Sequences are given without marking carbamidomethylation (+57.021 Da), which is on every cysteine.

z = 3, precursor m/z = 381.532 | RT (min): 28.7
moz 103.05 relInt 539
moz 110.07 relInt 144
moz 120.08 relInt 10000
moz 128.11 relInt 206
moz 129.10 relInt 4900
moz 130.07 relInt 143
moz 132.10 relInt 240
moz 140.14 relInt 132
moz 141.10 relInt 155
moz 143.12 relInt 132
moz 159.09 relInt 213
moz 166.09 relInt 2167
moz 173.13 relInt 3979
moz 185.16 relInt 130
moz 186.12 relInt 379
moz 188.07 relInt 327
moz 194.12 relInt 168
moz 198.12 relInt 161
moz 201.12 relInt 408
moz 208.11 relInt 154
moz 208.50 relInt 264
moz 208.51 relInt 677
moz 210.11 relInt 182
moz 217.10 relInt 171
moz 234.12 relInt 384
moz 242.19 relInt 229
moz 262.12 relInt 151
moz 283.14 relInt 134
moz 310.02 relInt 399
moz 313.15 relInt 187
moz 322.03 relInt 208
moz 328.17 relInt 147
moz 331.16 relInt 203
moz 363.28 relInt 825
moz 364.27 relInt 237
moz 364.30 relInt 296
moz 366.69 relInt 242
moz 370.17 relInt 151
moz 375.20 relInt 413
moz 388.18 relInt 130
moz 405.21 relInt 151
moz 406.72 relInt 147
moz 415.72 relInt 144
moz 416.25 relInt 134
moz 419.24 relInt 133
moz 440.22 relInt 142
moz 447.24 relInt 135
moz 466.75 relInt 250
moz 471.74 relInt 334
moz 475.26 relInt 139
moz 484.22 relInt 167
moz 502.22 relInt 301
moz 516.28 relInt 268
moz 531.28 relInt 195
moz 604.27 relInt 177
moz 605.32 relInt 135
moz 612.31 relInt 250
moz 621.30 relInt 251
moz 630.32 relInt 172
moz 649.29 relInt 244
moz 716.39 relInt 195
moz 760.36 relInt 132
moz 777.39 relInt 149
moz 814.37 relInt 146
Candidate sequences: {"SLKSDGKNFF": "99%"}
Modifications: none | Molecular formula: C52H79N13O16 | Monoisotopic mass: 1141.5768 Da | Matched intensity: 57% | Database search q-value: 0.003 | Precursor neutral mass: 1141.574 Da | Order taken from the database: S1-L2, G6-K7
Matched peaks:
moz 103.05 relInt 539 label ?
moz 110.07 relInt 144 label ?
moz 120.08 relInt 10000 label imm. F
moz 128.11 relInt 206 label ?
moz 129.10 relInt 4900 label ?
moz 130.07 relInt 143 label ?
moz 132.10 relInt 240 label ?
moz 140.14 relInt 132 label ?
moz 141.10 relInt 155 label ?
moz 143.12 relInt 132 label ?
moz 159.09 relInt 213 label ?
moz 166.09 relInt 2167 label y1
moz 173.13 relInt 3979 label a2
moz 185.16 relInt 130 label ?
moz 186.12 relInt 379 label int. GK
moz 188.07 relInt 327 label ?
moz 194.12 relInt 168 label ?
moz 198.12 relInt 161 label ?
moz 201.12 relInt 408 label b2
moz 208.11 relInt 154 label ?
moz 208.50 relInt 264 label ?
moz 208.51 relInt 677 label ?
moz 210.11 relInt 182 label ?
moz 217.10 relInt 171 label ?
moz 234.12 relInt 384 label int. NF-CO
moz 242.19 relInt 229 label int. LK
moz 262.12 relInt 151 label int. NF
moz 283.14 relInt 134 label ?
moz 310.02 relInt 399 label ?
moz 313.15 relInt 187 label y2
moz 322.03 relInt 208 label ?
moz 328.17 relInt 147 label ?
moz 331.16 relInt 203 label int. KSD
moz 363.28 relInt 825 label ?
moz 364.27 relInt 237 label ?
moz 364.30 relInt 296 label ?
moz 366.69 relInt 242 label ?
moz 370.17 relInt 151 label ?
moz 375.20 relInt 413 label ?
moz 388.18 relInt 130 label int. KSDG
moz 405.21 relInt 151 label ?
moz 406.72 relInt 147 label b8-H2O++
moz 415.72 relInt 144 label b8++
moz 416.25 relInt 134 label b4
moz 419.24 relInt 133 label ?
moz 440.22 relInt 142 label ?
moz 447.24 relInt 135 label int. GKNF
moz 466.75 relInt 250 label ?
moz 471.74 relInt 334 label y8++
moz 475.26 relInt 139 label ?
moz 484.22 relInt 167 label ?
moz 502.22 relInt 301 label ?
moz 516.28 relInt 268 label ?
moz 531.28 relInt 195 label b5
moz 604.27 relInt 177 label ?
moz 605.32 relInt 135 label ?
moz 612.31 relInt 250 label y5
moz 621.30 relInt 251 label ?
moz 630.32 relInt 172 label ?
moz 649.29 relInt 244 label ?
moz 716.39 relInt 195 label b7
moz 760.36 relInt 132 label ?
moz 777.39 relInt 149 label ?
moz 814.37 relInt 146 label y7

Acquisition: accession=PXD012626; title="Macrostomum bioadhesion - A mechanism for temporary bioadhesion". In terms of species, the sample is from Macrostomum lignano. Experimental condition: strain: DV1; material: adhesive footprints. enzyme=chymotrypsin. Spectra were recorded on Q Exactive using HCD fragmentation.